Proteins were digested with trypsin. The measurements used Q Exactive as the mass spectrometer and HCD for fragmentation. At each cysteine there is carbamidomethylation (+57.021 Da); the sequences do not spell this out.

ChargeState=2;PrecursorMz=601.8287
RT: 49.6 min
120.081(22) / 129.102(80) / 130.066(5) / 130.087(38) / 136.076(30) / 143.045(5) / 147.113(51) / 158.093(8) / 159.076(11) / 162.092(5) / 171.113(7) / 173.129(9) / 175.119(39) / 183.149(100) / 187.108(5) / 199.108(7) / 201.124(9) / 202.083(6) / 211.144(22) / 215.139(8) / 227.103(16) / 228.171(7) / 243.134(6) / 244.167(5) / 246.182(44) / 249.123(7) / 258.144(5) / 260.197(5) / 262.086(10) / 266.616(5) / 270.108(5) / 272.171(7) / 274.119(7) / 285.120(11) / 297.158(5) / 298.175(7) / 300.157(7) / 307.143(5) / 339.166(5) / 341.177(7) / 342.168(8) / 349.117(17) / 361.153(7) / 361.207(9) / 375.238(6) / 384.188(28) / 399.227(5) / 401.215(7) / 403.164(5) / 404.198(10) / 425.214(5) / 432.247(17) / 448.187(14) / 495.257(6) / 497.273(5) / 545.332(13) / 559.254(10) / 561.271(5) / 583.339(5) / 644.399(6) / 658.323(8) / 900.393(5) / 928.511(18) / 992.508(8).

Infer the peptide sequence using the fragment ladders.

The 2+ precursor at m/z 601.8287 corresponds to a neutral mass of 1201.643 Da.

The y ladder begins at 19.018 (water plus a proton) and is read from the C-terminus:
y1 147.113: +128.095 = K
y2 246.182: +99.069 = V
y3 361.207: +115.025 = D
y4 432.247: +71.040 = A
y5 545.332: +113.085 = L/I
y6 644.399: +99.067 = V
y ion 992.508: +348.109 = an unread stretch
Difference between MH+ and the last y ion: 210.14 = a mass that would fit L/I + P

Take a proton (1.007) as the start and read the b series from the N-terminus:
b2 211.144: +210.137 = a mass that would fit L/I + P
b3 298.175: +87.031 = S
b5 559.254: +261.079 = a mass that would fit C(+57.02) + T, or M(+15.99) + N
b6 658.323: +99.069 = V

That gives {210.137}S{261.079}VLADVK; these steps do not settle the rest. Each L may be isoleucine.

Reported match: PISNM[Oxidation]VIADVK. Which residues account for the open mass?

210.137: PI, 210.137 by calculation
261.079: NM[Oxidation], 261.078 by calculation
Its calculated mass is 1201.638 Da, and the precursor gives 1201.643.

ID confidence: 99%
Peak identities: a_2 = 183.15; y_1-18 = 129.10; y_1 = 147.11; y_2 = 246.18; y_1-17 = 130.09; b_2 = 211.14; y_9-64 = 928.51; SNM[Oxidation] internal = 349.12; y_4 = 432.25; SNM[Oxidation]V internal = 448.19; y_5 = 545.33; b_5 = 559.25; y_3 = 361.21; y_9 = 992.51; b_6 = 658.32; IAD internal = 300.16; NM[Oxidation]V internal = 361.15; b_3 = 298.18; y_2-18 = 228.17; y_6 = 644.40; b_5-64 = 495.26; VIAD internal = 399.23